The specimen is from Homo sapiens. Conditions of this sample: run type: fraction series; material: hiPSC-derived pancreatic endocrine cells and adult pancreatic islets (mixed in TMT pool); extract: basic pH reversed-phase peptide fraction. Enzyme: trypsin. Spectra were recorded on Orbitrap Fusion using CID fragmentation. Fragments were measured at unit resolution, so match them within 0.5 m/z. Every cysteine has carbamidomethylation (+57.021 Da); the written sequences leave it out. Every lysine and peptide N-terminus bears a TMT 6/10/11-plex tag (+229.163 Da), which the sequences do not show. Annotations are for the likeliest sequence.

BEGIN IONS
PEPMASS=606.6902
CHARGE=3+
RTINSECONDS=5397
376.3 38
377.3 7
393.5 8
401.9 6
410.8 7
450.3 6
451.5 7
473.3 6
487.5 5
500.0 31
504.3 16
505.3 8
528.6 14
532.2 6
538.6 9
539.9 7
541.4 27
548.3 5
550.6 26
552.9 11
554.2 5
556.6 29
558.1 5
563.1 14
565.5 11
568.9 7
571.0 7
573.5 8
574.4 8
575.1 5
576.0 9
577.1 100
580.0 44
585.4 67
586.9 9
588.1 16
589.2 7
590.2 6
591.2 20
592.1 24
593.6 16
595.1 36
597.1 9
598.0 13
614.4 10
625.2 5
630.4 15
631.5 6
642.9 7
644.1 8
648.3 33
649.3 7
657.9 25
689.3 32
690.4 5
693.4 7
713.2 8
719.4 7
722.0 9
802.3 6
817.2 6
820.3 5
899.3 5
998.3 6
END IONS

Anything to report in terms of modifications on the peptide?
Yes, it bears oxidation on M1.

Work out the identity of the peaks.
mz,ion
376.3,y1
504.3,y2
591.2,y3
648.3,y4
719.4,y5
565.5,y9^2
689.3,b5
450.3,b7^2
500.0,b8^2
550.6,b9^2
614.4,b11^2
630.4,y4-H2O
541.4,b9-H2O^2
577.1,b10-H2O^2
657.9,b12^2 or y11^2
631.5,y4-H2O+i
649.3,y4+i
690.4,b5+i

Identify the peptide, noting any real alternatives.
M(+15.99)AGAIPLVTAGSQK
Estimated confidence: confident
Competing matches: -

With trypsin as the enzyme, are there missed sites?
No.

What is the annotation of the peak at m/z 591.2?
The signal at m/z 591.2 corresponds to y3, namely the last 3 residues (SQK), charge 1+.

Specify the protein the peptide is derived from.
Quinone oxidoreductase PIG3 (TP53I3, Q53FA7), residues 163 to 176.